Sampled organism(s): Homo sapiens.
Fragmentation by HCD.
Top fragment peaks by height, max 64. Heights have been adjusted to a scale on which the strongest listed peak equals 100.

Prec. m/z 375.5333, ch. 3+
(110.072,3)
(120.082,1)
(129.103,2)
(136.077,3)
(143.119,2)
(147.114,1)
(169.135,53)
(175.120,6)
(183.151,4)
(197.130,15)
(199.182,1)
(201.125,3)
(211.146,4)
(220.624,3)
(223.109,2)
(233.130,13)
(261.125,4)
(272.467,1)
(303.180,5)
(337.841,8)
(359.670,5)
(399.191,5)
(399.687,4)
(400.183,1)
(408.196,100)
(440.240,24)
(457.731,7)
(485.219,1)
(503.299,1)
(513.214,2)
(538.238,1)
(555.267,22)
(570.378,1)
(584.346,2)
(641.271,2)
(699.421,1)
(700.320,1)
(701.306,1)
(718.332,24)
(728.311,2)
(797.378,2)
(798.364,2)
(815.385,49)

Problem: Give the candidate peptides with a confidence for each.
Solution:
  LPVPYDHQR [99%]

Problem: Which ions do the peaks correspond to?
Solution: 408.196 y6(2+), 169.135 internal PV-28, 815.385 y6, 718.332 y5, 440.240 y3, 555.267 y4, 197.130 internal PV, 233.130 internal PY-28, 337.841 y8(3+), 457.731 y7(2+), 175.120 y1, 303.180 y2, 399.191 y6-18(2+), 359.670 y5(2+), 211.146 b2, 399.687 y6-17(2+), 261.125 internal PY, 183.151 a2, 220.624 y3(2+), 136.077 immonium Y, 110.072 immonium H, 798.364 y6-17, 797.378 y6-18, 513.214 internal PYDH, 641.271 internal PYDHQ, 701.306 y5-17, 700.320 y5-18, 538.238 y4-17, 272.467 y6(3+)